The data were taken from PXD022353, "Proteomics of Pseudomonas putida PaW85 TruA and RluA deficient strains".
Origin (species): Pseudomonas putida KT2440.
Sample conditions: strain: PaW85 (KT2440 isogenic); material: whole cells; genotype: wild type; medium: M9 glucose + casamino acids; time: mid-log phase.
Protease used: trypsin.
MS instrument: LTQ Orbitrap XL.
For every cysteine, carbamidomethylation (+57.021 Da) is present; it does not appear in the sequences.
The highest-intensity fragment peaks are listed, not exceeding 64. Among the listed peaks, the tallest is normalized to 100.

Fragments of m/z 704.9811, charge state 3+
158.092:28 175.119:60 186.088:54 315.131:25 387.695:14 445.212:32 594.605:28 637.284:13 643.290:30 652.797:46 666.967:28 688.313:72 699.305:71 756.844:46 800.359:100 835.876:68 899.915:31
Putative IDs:
1. NAEQASHAATGADDEARAGDR - 99%
Elemental formula: C81H129N31O36
Calculated mass: 2111.9216 Da
Mass error: -0.1 ppm
Bonds covered: 11 of 20
Protein match: Methyl-accepting chemotaxis protein McpS (mcpS, Q88E10)
Protein positions: 416-436
Protein's organism: Pseudomonas putida
Neutral mass: 2111.921 Da
Identified fragments: {"158.092": "a2", "175.119": "y1", "186.088": "b2", "315.131": "b3", "387.695": "y7^2", "445.212": "y8^2", "643.290": "y19^3", "652.797": "y13^2", "666.967": "y20^3", "688.313": "y14^2", "699.305": "precursor-NH3^3", "756.844": "y15^2", "800.359": "y16^2", "835.876": "y17^2", "899.915": "y18^2"}